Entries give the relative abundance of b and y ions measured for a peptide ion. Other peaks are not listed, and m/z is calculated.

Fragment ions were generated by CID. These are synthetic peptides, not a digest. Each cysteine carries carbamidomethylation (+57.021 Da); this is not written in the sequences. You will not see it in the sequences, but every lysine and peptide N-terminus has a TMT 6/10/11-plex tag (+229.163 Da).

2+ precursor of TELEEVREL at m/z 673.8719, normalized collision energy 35
331.218 11 b1
417.246 4 y3
444.245 4 y7++
460.260 33 b2
508.767 5 y8++
516.314 58 y4
573.345 27 b3
608.325 8 b8++
645.357 60 y5
702.387 54 b4
774.399 15 y6
831.430 100 b5
887.483 42 y7
930.498 52 b6
1016.526 21 y8

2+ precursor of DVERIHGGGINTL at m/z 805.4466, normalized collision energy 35
345.197 28 b1
347.193 1 y3
444.266 7 b2
460.277 3 y4
490.280 11 b6++
517.298 2 y5
518.790 7 b7++
519.296 2 y10++
547.301 7 b8++
573.308 40 b3
574.320 11 y6
575.812 31 b9++
631.341 10 y7
632.354 30 b10++
633.352 7 y12++
689.375 100 b11++
729.409 17 b4
739.899 53 b12++
768.400 18 y8
842.493 13 b5
881.484 5 y9
979.552 32 b6
1036.574 5 b7
1037.585 19 y10
1093.595 3 b8
1150.617 2 b9
1166.628 8 y11
1263.701 4 b10
1265.696 24 y12
1377.744 2 b11

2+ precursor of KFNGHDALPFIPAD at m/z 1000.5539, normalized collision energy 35
302.135 3 y3
415.219 1 y4
587.428 3 b1
614.846 18 b7++
659.340 6 y6
671.388 65 b8++
719.914 5 b9++
734.497 1 b2
772.424 3 y7
793.448 40 b10++
843.461 1 y8
848.539 2 b3
849.990 100 b11++
898.517 3 b12++
905.561 2 b4
934.035 12 b13++
958.488 1 y9
1042.620 3 b5
1157.647 8 b6
1228.684 5 b7
1341.768 33 b8
1585.889 1 b10
1698.973 4 b11

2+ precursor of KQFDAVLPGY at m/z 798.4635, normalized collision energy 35
336.155 13 y3
449.239 4 y4
524.813 10 b5++
574.347 40 b6++
630.889 100 b7++
679.416 4 b8++
707.927 6 b9++
977.582 5 b4
1048.619 2 b5
1147.688 10 b6
1260.772 31 b7

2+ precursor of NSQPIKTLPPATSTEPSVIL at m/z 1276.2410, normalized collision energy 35
431.286 1 y4
528.339 4 y5
559.304 7 b3
656.357 2 b4
657.382 3 y6
769.441 4 b5
803.490 4 b11++
845.461 2 y8
854.014 6 b12++
897.530 4 b13++
946.509 1 y9
948.566 7 y16++
1012.575 74 b15++
1017.546 1 y10
1061.122 3 y18++
1104.638 11 y19++
1114.599 3 y11
1126.698 14 b6
1154.152 37 b18++
1210.694 43 b19++
1211.652 82 y12
1227.746 27 b7
1324.736 4 y13
1340.830 100 b8
1437.883 4 b9
1605.973 5 b11
1707.021 4 b12
1783.041 2 y15
1794.053 1 b13
1895.100 2 b14
1896.125 1 y16
1993.178 3 y17

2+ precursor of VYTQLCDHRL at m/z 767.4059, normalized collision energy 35
288.203 1 y2
329.239 5 b1
425.262 68 y3
492.302 4 b2
593.350 3 b3
623.808 2 b8++
700.320 3 y5
701.859 15 b9++
721.408 9 b4
813.404 2 y6
834.492 5 b5
941.462 2 y7
994.523 3 b6
1042.510 4 y8
1109.550 100 b7
1205.573 10 y9
1246.609 1 b8

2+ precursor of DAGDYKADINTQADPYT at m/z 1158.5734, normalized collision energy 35
345.197 1 b1
588.283 7 b4
647.838 8 b8++
761.401 3 b10++
811.925 2 b11++
875.954 5 b12++
911.473 6 b13++
968.986 100 b14++
1017.513 2 b15++
1022.479 1 y9
1099.044 10 b16++
1108.604 2 b6
1179.641 1 b7
1294.668 5 b8
1407.752 2 b9
1521.795 1 b10
1728.864 2 y13
1936.965 1 b14

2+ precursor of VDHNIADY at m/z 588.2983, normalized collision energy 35
182.081 2 y1
297.108 2 y2
329.239 5 b1
348.187 35 b4++
368.145 2 y3
404.729 42 b5++
424.183 4 y7++
440.248 26 b6++
444.266 2 b2
481.229 1 y4
497.761 100 b7++
581.324 5 b3
695.367 4 b4
808.451 9 b5
847.358 4 y7
879.489 2 b6
994.516 1 b7

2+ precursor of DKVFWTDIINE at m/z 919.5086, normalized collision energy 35
345.197 6 b1
567.839 7 b5++
618.363 5 b6++
675.877 80 b7++
702.455 3 b2
704.346 1 y6
732.419 100 b8++
788.961 45 b9++
801.523 23 b3
845.982 39 b10++
890.425 4 y7
948.592 6 b4
1134.671 6 b5
1235.719 3 b6
1350.746 4 b7
1463.830 4 b8
1493.820 3 y10
1576.914 3 b9

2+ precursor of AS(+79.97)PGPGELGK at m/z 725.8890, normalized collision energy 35
301.207 5 b1
366.726 1 y5++
376.276 13 y1
415.253 2 y6++
433.297 7 y2
468.206 24 b2
492.290 2 y8++
546.381 12 y3
565.258 2 b3
575.789 2 y9++
622.280 16 b4
675.424 11 y4
776.354 3 b6
829.498 19 y6
886.520 2 y7
905.397 5 b7
983.572 100 y8
1018.481 3 b8
1075.502 4 b9

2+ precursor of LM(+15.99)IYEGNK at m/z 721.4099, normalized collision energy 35
343.254 57 b1
376.276 29 y1
476.769 1 y6++
490.319 38 y2
547.340 100 y3
603.374 35 b3
676.383 48 y4
766.437 22 b4
839.446 74 y5
895.480 58 b5
952.501 48 b6
1066.544 20 b7
1099.566 42 y7

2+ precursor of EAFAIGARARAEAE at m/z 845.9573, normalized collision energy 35
359.213 4 b1
430.250 3 b2
523.303 2 b8++
557.802 7 y11++
558.822 3 b9++
575.278 1 y5
577.318 4 b3
631.336 2 y12++
636.872 15 b10++
646.315 3 y6
648.355 6 b4
666.855 24 y13++
672.391 15 b11++
736.912 100 b12++
761.440 6 b5
772.431 68 b13++
802.417 16 y7
818.461 5 b6
889.498 2 b7
930.475 3 y9
1043.559 2 y10
1045.599 2 b8
1114.596 3 y11
1116.636 2 b9
1261.665 1 y12
1332.702 2 y13

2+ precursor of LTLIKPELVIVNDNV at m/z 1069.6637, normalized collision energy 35
343.254 4 b1
444.302 8 b2
461.199 5 y4
557.386 7 b3
560.267 7 y5
627.415 12 b7++
670.470 9 b4
673.352 3 y6
683.957 4 b8++
733.492 41 b9++
734.932 5 y11++
772.420 7 y7
790.034 58 b10++
791.474 4 y12++
839.568 57 b11++
848.016 5 y13++
896.589 32 b12++
954.103 100 b13++
1011.124 30 b14++
1014.547 4 y9
1027.728 54 b5
1111.599 7 y10
1253.823 3 b7
1366.907 5 b8
1465.976 8 b9
1468.857 8 y11
1579.060 9 b10
1581.941 3 y12
1678.128 5 b11
1796.073 1 y14

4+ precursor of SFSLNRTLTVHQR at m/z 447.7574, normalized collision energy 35
175.119 7 y1
220.622 39 y3++
270.156 7 y4++
285.500 5 y7+++
303.178 37 y2
317.202 2 b1
375.548 2 y9+++
377.222 7 y6++
413.242 10 y10+++
427.746 15 y7++
440.236 100 y3
442.253 10 y11+++
464.271 10 b2
467.769 5 b6++
495.951 22 b11+++
518.293 12 b7++
538.637 20 b12+++
539.305 20 y4
551.303 27 b3
562.818 20 y9++
574.835 27 b8++
619.360 7 y10++
625.359 49 b9++
640.353 5 y5
662.876 7 y11++
664.387 2 b4
674.893 73 b10++
736.410 5 y12++
743.422 2 b11++